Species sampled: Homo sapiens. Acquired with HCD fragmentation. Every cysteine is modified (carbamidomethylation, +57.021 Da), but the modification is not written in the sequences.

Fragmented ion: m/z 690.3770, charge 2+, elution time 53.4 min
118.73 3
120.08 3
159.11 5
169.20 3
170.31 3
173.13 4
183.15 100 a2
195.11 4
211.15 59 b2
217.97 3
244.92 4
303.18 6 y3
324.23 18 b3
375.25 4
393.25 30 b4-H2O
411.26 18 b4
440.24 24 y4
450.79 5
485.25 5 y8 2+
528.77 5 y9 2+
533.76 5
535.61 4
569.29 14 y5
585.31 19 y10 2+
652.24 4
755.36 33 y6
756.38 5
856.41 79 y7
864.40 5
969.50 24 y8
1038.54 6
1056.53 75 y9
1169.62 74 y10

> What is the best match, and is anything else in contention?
{"PILSITWEHAGR": "very high"}

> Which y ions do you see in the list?
y3, y4, y5, y6, y7, y8, y9 and y10.